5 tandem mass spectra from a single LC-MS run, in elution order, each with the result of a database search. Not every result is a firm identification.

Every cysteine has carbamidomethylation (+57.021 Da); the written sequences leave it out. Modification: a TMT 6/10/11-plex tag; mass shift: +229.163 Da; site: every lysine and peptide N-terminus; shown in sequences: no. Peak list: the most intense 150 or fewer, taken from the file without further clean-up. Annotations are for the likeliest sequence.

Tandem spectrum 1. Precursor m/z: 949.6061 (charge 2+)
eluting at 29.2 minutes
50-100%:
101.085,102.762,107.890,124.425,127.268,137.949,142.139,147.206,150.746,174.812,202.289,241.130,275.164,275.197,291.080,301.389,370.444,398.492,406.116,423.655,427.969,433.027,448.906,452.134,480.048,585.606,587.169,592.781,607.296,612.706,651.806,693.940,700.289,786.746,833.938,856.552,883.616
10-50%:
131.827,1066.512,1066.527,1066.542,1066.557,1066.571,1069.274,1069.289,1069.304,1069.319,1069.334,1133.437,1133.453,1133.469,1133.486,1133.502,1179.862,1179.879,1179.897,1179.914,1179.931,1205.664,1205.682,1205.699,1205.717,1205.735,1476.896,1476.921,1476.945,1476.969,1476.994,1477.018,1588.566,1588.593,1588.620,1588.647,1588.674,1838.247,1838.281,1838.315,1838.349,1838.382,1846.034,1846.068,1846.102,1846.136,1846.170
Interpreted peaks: none
ID: unidentified

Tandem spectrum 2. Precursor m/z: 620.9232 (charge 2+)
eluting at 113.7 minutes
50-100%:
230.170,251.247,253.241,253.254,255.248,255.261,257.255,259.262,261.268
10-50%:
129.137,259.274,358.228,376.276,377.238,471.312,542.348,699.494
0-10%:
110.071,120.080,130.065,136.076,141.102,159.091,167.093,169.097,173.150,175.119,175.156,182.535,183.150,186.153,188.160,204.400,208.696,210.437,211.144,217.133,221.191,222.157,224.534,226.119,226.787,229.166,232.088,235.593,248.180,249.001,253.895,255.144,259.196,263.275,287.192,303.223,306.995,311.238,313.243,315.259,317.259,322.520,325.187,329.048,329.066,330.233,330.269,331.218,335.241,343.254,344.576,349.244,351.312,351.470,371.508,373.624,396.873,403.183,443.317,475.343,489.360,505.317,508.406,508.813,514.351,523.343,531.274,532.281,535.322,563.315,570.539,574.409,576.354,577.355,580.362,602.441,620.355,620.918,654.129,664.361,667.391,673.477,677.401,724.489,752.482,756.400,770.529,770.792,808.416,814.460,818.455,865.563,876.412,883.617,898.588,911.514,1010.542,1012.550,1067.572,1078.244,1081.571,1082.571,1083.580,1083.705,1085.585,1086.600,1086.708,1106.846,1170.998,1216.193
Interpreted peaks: y1 376.276, y2 489.360, y3 602.441, y4 699.494, y5 770.529, y6 883.617, b1 287.192, b2 358.228, b3 471.312, b4 542.348, b6 752.482, b7 865.563, a1 259.196, a2 330.233, a3 443.317, a4 514.351, a6 724.489, precursor^2 620.918, whole tag 230.170, reporter ion 129.137
ID: GALAPIIK
Match probability: 90%
Chemical formula: C53[13C]8H107N11[15N]2O13 | Error: -0.2 ppm | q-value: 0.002 | Organism: Mytilus galloprovincialis | Order taken from the database: none
Looks chimeric with: TPFSGFK (2+), giving y2 523.343, y3 580.362, y4 667.391, y5 814.460, y6 911.514

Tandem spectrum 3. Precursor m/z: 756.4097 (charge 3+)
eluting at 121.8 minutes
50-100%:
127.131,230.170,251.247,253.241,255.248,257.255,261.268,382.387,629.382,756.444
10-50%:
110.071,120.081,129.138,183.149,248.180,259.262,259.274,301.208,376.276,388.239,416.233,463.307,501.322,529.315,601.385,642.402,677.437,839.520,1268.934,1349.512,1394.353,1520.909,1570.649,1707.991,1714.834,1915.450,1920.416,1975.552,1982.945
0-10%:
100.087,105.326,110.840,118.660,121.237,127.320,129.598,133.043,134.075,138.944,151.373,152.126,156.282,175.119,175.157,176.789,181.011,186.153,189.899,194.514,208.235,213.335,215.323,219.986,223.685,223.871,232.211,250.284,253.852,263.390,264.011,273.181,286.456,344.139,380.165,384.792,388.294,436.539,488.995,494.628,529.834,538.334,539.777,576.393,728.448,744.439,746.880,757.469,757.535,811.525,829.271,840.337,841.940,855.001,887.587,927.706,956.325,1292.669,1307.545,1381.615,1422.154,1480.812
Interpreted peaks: y1 376.276, y2 463.307, y3 576.393, y4 677.437, b3 501.322, b4 629.382, b6 839.520, a4 601.385, a6 811.525, C(cam) immonium 133.043, whole tag 230.170, reporter ion 127.131, reporter ion 129.138
ID: TLGQPLSSQCSMATLSK
Match probability: 90%
Chemical formula: C90[13C]8H169N23[15N]2O31S2 | Error: +0.3 ppm | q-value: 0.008 | Organism: Mytilus galloprovincialis | Order taken from the database: T1-G3, P5-L6, S7-A13

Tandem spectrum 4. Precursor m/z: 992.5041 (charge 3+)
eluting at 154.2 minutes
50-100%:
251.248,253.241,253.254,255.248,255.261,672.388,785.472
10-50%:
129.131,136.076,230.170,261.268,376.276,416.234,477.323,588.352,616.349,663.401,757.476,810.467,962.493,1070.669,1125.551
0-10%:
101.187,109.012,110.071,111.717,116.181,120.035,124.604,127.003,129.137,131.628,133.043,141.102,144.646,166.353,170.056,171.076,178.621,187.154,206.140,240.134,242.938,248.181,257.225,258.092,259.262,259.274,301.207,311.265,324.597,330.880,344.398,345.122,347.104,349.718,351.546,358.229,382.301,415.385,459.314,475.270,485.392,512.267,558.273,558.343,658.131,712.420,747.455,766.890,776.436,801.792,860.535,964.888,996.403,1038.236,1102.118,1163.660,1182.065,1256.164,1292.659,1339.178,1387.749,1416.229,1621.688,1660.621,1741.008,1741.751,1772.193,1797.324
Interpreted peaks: none
ID: unidentified
Part of the spectrum fits: QSINIPCSYM[Oxidation]SNPAATSVFWTK (3+), giving y1 376.276, y2 477.323, b3 558.343, y3 663.401, b4 672.388, b5 785.472, y4 810.467, b9 1292.659

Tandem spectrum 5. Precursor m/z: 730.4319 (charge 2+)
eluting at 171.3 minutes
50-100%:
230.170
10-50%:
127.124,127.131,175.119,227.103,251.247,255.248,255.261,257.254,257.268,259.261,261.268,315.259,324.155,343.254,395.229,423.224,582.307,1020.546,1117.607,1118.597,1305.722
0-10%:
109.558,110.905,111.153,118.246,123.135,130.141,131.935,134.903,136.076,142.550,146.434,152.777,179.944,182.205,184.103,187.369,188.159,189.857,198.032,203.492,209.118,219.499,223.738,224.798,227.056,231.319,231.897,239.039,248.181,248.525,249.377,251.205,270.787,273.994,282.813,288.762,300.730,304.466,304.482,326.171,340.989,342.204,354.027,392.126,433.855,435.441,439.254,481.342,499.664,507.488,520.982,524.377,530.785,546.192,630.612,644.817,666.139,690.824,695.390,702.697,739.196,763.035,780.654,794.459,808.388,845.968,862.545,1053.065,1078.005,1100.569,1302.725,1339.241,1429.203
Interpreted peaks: y1 175.119, y4 582.307, y5 695.390, y6 794.459, y8 1020.546, y9 1117.607, b1 343.254, a1 315.259, Y immonium 136.076, whole tag 230.170, reporter ion 127.124, reporter ion 127.131, reporter ion 130.141
ID: LPPEVLYMLR
Match probability: 85%
Chemical formula: C66[13C]4H115N14[15N]O16S | Error: +1.4 ppm | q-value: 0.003 | Organism: Mytilus galloprovincialis | Order taken from the database: P3-E4, Y7-L9

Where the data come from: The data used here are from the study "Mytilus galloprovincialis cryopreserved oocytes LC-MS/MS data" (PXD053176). Origin (species): Mytilus galloprovincialis. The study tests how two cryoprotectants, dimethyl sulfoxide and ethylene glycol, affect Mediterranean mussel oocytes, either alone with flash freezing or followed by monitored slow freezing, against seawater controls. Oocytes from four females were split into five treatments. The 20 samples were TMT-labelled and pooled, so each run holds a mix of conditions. Sample details: material: oocytes; multiplexed conditions: seawater control, DMSO 1.5 M, ethylene glycol 1.5 M, each cryoprotectant with flash freezing or monitored slow freezing; fraction: 7. Proteins were subjected to digestion with trypsin. Instrument for these spectra: LTQ Orbitrap Elite.